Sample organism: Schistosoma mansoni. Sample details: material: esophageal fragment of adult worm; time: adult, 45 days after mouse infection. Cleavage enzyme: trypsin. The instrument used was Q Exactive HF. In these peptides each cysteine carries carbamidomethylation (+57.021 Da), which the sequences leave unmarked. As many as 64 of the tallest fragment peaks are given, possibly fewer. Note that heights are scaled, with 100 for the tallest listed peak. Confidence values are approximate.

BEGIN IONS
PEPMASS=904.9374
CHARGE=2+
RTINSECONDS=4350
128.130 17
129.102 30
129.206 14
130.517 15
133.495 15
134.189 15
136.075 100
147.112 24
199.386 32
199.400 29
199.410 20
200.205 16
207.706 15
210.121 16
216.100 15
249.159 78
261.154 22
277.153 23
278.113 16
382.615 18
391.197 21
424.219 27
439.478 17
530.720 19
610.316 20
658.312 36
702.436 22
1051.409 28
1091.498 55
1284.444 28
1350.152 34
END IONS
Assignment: LYNLDVFEYEVYNK
Chance of being right: 90%
PTMs: none; Elemental formula: C86H121N17O26; Calculated monoisotopic mass: 1807.8669 Da; Bonds covered: 6 of 13; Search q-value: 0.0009; Protein match: Glucosidase II subunit alpha (G4M039); Position in protein: 294-307; Neutral mass: 1807.860 Da
Labelled peaks: 147.112 (y1) | 261.154 (y2) | 424.219 (y3) | 1091.498 (y8) | 277.153 (b2) | 391.197 (b3) | 129.102 (y1-H2O) | 249.159 (a2) | 278.113 (int(YN)) | 136.075 (imm. Y)